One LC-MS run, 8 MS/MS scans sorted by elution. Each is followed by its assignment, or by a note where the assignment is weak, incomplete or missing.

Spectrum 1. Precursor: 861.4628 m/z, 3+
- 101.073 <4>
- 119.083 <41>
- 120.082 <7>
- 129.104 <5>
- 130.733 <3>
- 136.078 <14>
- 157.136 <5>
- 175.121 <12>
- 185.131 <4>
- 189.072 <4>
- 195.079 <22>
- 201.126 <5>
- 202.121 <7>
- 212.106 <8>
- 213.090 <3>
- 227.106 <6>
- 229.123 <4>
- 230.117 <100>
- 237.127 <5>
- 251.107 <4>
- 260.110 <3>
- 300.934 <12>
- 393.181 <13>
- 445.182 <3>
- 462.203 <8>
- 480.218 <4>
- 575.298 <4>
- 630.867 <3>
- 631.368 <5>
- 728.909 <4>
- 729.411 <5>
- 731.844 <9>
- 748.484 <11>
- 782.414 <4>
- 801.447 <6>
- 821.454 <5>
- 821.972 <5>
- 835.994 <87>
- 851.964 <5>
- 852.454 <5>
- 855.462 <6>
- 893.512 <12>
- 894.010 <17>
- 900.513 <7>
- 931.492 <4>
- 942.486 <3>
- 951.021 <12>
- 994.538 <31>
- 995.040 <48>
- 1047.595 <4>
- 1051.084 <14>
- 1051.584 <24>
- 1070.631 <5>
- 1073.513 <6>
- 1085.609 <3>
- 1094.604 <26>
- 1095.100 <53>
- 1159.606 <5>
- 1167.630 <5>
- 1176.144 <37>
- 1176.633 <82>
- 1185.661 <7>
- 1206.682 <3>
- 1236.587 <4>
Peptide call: TQYSLSDDPSLLGRPSDFIVTIR isolated at M+2, 99%
Labelled peaks:
101.07 Imm-Q
120.08 Imm-F
136.08 Imm-Y
175.12 y(1)
201.13 SL internal
202.12 a(2)
212.11 b(2)-H2O
213.09 b(2)-NH3
230.12 b(2)
251.11 YS internal
393.18 b(3)
462.20 b(4)-H2O
480.22 b(4)
575.30 b(5)-H2O
630.87 y(11)^2
631.37 y(11)^2 iso1
748.48 y(6)
835.99 y(15)^2
893.51 y(16)^2
894.01 y(16)^2 iso1
951.02 y(17)^2
994.54 y(18)^2
995.04 y(18)^2 iso1
1047.60 y(9)
1051.08 y(19)^2
1051.58 y(19)^2 iso1
1085.61 y(20)-H2O^2
1094.60 y(20)^2
1095.10 y(20)^2 iso1
1167.63 y(21)-NH3^2
1176.14 y(21)^2

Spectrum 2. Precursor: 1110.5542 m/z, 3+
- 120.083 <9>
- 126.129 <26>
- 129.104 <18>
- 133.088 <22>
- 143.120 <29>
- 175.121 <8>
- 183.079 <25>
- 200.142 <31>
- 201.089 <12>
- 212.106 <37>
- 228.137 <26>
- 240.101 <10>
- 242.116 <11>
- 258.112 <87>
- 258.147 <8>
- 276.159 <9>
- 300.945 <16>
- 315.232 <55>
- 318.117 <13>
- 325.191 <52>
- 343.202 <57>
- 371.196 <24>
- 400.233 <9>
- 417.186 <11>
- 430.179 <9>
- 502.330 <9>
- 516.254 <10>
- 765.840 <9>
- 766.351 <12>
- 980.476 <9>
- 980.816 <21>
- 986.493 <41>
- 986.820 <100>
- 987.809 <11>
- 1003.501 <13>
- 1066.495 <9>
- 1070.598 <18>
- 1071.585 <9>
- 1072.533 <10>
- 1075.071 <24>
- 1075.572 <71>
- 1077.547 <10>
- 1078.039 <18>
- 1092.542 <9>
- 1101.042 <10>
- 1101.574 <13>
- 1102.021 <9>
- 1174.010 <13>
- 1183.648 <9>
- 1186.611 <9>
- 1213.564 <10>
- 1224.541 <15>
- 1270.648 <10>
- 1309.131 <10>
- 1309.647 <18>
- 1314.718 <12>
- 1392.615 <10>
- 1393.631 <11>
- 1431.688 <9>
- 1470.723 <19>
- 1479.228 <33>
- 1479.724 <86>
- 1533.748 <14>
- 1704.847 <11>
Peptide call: EAGIPGSVSNTAGTFVC[+57.0215]N[+0.9840]HIMYQVQYLIEK isolated at M+2, 35% or EAGIPGSVSN[+0.9840]TAGTFVC[+57.0215]NHIMYQVQYLIEK isolated at M+2, 25% or other, 40%
Labelled peaks for the first candidate:
120.08 Imm-F
129.10 y(1)-H2O
183.08 b(2)-H2O
201.09 b(2)
240.10 b(3)-H2O
258.11 b(3)
258.15 y(2)-H2O
276.16 y(2)
343.20 a(4)
371.20 b(4)
502.33 y(4)
1183.65 y(9)
1309.13 y(22)^2
1479.23 y(26)^2
1479.72 y(26)^2 iso1

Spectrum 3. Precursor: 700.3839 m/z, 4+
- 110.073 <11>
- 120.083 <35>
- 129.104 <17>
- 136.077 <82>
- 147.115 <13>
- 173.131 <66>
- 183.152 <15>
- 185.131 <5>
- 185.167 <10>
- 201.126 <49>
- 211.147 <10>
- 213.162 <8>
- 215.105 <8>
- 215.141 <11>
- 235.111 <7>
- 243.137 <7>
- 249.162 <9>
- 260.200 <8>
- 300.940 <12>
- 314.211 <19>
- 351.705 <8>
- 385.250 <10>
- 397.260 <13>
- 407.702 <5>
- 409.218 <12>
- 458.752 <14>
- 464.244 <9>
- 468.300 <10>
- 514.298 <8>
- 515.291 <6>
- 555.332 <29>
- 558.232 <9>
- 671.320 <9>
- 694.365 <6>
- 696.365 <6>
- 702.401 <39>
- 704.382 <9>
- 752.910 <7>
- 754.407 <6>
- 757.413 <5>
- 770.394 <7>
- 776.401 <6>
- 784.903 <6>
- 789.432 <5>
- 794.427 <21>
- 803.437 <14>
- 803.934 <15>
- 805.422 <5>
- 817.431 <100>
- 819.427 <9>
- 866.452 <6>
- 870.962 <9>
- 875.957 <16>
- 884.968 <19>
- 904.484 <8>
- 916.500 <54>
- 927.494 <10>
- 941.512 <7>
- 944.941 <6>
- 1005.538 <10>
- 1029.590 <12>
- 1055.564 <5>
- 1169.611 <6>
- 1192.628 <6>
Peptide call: SLLAEKDFTKEELTYLVDFSAHLK isolated at M+1, 99%
Labelled peaks:
110.07 Imm-H
120.08 Imm-F
129.10 y(1)-H2O
136.08 Imm-Y
147.12 y(1)
173.13 a(2)
185.13 LA internal
185.17 LV-CO internal
201.13 b(2)
213.16 LV internal
215.11 VD internal
215.14 LT internal
235.11 FS internal
243.14 EL internal
260.20 y(2)
314.21 b(3)
351.71 y(6)^2
385.25 b(4)
397.26 y(3)
409.22 y(7)^2
458.75 y(8)^2
468.30 y(4)
514.30 b(5)
515.29 y(9)^2
555.33 y(5)
696.37 b(12)^2
702.40 y(6)
752.91 b(13)^2
757.41 b(7)
794.43 b(14)-H2O^2
803.44 b(14)^2
803.93 b(14)^2 iso1
817.43 y(7)
875.96 b(15)-H2O^2
884.97 b(15)^2
904.48 b(8)
916.50 y(8)
941.51 b(16)^2
1005.54 b(9)
1029.59 y(9)

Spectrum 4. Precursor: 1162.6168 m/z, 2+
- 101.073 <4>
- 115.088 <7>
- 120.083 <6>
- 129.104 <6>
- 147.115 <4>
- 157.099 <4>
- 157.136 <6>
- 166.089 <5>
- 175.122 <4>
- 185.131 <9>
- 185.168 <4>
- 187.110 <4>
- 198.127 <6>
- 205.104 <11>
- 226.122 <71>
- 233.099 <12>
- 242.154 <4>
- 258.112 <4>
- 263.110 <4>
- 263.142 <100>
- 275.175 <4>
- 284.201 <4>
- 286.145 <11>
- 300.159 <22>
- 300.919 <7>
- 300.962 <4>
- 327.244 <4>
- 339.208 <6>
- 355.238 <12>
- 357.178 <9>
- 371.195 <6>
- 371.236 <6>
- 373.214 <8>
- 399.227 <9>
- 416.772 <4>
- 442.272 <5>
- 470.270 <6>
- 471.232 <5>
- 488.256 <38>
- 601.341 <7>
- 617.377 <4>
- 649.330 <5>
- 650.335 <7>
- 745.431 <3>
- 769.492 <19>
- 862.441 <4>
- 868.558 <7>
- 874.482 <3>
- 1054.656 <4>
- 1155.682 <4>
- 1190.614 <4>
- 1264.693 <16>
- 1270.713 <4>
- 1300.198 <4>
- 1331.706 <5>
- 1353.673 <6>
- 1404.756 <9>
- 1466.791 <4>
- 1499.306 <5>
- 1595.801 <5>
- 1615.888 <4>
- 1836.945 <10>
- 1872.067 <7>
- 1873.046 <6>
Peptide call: DKLLFQESTQYLEQLPQPF, 99%
Labelled peaks:
101.07 Imm-Q
120.08 Imm-F
166.09 y(1)
226.12 b(2)-H2O
242.15 QL internal
258.11 QE internal
263.14 y(2)
339.21 b(3)-H2O
371.20 LEQ internal
471.23 y(4)-NH3
488.26 y(4)
601.34 y(5)
617.38 b(5)
745.43 b(6)
862.44 b(14)^2
874.48 b(7)
1190.61 b(10)
1353.67 b(11)
1466.79 b(12)
1595.80 b(13)
1836.95 b(15)

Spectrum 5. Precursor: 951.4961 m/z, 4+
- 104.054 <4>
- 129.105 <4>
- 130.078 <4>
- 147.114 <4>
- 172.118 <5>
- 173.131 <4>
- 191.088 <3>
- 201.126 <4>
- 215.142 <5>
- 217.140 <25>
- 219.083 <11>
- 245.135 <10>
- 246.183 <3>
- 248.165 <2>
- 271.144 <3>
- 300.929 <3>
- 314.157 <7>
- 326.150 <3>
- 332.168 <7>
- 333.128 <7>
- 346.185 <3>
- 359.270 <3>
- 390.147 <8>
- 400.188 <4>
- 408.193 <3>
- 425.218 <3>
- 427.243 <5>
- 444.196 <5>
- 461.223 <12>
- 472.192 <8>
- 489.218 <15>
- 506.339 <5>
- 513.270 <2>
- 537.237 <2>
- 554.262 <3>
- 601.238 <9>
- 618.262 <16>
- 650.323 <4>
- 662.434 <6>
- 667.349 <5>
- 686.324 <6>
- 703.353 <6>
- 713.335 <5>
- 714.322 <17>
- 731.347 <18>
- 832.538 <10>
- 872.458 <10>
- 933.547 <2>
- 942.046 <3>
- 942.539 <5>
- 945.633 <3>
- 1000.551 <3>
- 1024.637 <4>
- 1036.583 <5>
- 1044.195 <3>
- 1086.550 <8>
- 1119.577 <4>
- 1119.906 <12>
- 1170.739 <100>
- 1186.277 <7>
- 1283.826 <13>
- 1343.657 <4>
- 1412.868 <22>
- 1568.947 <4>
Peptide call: MISIVGAAEEGLAEKYDVYFDSIWLKPNGEQLSK isolated at M+2, 60% or other, 40%
Labelled peaks:
104.05 Imm-M
129.11 y(1)-H2O
147.11 y(1)
217.14 a(2)
245.14 b(2)
314.16 b(3)-H2O
332.17 b(3)
427.24 b(4)-H2O
872.46 b(9)
1000.55 y(9)
1086.55 y(29)^3
1119.58 y(30)^3
1119.91 y(30)^3 iso1
1186.28 y(32)^3

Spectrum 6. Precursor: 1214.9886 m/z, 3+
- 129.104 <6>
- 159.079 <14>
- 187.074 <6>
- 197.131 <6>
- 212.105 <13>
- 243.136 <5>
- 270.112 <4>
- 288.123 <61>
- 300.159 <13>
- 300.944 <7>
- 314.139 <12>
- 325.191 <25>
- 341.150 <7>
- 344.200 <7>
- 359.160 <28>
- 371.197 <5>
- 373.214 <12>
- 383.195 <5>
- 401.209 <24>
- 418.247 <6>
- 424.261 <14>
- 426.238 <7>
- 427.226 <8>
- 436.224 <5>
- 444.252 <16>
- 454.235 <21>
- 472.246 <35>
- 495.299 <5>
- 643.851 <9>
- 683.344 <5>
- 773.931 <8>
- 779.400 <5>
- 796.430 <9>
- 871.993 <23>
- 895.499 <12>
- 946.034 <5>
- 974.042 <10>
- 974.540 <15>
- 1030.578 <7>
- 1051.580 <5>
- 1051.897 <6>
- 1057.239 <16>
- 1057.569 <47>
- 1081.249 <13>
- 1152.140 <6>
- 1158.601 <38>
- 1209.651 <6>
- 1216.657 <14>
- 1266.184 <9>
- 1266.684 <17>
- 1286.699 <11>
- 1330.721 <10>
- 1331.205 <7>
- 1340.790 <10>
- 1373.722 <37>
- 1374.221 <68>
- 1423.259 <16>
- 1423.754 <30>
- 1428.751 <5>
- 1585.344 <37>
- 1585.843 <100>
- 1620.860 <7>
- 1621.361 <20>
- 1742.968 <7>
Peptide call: TGEIAPDLVSQVENELGFPVFIKPANQGSSVGVSR isolated at M+1, 90%
Labelled peaks:
159.08 b(2)
187.07 GE internal
197.13 PV internal
243.14 EI internal
270.11 b(3)-H2O
288.12 b(3)
300.16 GEI internal
344.20 y(3)-NH3
371.20 GEIA internal
373.21 a(4)
383.20 b(4)-H2O
401.21 b(4)
418.25 y(4)
444.25 a(5)
454.24 b(5)-H2O
472.25 b(5)
643.85 y(13)^2
773.93 y(15)^2
779.40 b(8)-H2O
871.99 y(17)^2
974.04 y(19)^2
974.54 y(19)^2 iso1
1030.58 y(20)^2
1152.14 y(22)^2
1158.60 y(12)
1216.66 y(23)^2
1266.18 y(24)^2
1266.68 y(24)^2 iso1
1286.70 y(13)
1373.72 y(26)^2
1374.22 y(26)^2 iso1
1423.26 y(27)^2
1423.75 y(27)^2 iso1
1585.84 y(30)^2
1621.36 y(31)^2
1742.97 y(17)

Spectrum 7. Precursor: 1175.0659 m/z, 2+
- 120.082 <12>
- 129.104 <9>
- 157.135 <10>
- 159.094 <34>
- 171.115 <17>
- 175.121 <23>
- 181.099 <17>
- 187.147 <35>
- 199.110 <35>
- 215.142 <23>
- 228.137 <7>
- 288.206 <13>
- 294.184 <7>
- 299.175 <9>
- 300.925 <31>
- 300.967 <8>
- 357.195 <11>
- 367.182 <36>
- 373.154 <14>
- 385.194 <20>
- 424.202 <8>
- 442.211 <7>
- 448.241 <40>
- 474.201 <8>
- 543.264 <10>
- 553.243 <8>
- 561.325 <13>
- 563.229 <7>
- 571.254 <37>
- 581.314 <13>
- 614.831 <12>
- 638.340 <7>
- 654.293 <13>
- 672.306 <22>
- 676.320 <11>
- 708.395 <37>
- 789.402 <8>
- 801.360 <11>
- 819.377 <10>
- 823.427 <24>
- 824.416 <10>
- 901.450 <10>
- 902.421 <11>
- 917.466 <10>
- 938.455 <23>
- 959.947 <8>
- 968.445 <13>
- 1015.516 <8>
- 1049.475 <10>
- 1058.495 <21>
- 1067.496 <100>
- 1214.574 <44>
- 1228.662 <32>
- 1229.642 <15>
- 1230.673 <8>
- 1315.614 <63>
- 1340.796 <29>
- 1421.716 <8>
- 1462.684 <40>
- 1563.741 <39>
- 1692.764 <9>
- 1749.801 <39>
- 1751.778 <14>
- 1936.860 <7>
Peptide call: TLPTWGETFTFEDDFIC[+57.0215]LR isolated at M+1, 99%
Labelled peaks:
120.08 Imm-F
159.09 Imm-W
171.12 PT-CO internal
175.12 y(1)
181.10 PT-H2O internal
187.15 a(2)
199.11 PT internal
215.14 b(2)
288.21 y(2)
294.18 b(3)-H2O
367.18 PTW-H2O internal
373.15 WGE internal
385.19 PTW internal
442.21 PTWG internal
448.24 y(3)
474.20 TWGE internal
561.33 y(4)
581.31 b(5)-H2O
638.34 b(6)-H2O
672.31 PTWGET internal
708.40 y(5)
823.43 y(6)
938.46 y(7)
968.45 y(15)^2
1049.48 y(8)-H2O
1058.50 y(17)-H2O^2
1067.50 y(8)
1214.57 y(9)
1315.61 y(10)
1462.68 y(11)
1563.74 y(12)
1692.76 y(13)
1749.80 y(14)

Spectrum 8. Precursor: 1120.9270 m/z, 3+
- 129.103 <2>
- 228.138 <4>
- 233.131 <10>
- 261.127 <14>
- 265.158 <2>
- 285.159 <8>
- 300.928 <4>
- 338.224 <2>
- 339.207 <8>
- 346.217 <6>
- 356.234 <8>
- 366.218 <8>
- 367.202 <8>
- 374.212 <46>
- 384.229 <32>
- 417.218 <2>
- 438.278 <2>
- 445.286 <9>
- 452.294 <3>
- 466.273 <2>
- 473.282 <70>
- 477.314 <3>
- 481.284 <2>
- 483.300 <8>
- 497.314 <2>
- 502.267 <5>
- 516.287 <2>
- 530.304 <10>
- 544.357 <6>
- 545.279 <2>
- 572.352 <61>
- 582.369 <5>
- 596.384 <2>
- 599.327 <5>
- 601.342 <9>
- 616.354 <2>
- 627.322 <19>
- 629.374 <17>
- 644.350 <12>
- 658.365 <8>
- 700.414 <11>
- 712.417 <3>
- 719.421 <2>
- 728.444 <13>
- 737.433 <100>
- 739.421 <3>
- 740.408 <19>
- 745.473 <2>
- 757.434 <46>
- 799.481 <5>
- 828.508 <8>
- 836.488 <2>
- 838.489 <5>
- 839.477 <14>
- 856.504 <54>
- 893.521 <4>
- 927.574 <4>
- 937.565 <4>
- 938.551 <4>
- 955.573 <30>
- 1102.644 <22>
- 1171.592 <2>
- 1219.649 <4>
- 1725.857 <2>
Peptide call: TATLIEYLLANGTEGLIVGGTTGESPTLSHSEK isolated at M+1, 25% or other, 75%
Labelled peaks:
129.10 y(1)-H2O
1171.59 y(24)^2

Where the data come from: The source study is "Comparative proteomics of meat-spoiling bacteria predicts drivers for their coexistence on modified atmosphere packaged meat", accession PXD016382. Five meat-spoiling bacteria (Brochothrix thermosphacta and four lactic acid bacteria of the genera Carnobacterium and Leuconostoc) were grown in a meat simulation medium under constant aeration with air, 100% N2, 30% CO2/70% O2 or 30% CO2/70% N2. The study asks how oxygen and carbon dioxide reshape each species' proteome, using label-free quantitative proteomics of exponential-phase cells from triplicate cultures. Conditions of this sample: material: bacterial cells; medium: meat simulation medium; time: exponential growth phase. Digestion was done with trypsin. Data were collected with HCD fragmentation on Q Exactive HF-X.